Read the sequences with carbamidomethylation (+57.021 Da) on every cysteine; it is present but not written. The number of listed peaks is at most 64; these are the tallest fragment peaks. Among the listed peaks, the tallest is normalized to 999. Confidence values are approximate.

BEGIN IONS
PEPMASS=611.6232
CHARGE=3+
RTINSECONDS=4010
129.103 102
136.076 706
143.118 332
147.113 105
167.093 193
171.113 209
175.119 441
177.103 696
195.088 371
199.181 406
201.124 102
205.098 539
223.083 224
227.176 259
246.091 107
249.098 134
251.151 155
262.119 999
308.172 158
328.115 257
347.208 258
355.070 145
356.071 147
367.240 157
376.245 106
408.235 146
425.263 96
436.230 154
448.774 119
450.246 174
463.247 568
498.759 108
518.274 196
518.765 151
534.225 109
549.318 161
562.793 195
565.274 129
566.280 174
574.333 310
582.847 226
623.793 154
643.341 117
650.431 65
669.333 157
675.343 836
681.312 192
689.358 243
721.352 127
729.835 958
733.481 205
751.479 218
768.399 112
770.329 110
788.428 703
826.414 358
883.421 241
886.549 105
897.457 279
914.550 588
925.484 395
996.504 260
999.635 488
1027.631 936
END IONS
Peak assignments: 262.119 -> b3, 729.835 -> y13++, 177.103 -> a2, 205.098 -> b2, 175.119 -> y1, 826.414 -> y7, 574.333 -> y5, 897.457 -> y8, 328.115 -> int. PDD, 689.358 -> y6, 681.312 -> y12++, 566.280 -> y10++, 623.793 -> y11++
Suggested sequence: GFGLPDDSFAHDGQITR
Confidence: near certain
Also possible: none close
Molecular formula: C80H117N23O27
Precursor mass error: -0.6 ppm
Intensity explained: 31%
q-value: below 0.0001
Organism: Paracoccus denitrificans
Order taken from the database: G1-F2, S8-F9, G13-T16

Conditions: This one is from Paracoccus denitrificans PD1222. Conditions of this sample: strain: PD1222; material: cells; time: mid-exponential phase; extract: SDS lysate, tryptic peptides (SP3). The proteins were cleaved with trypsin. Spectrometer: Q Exactive.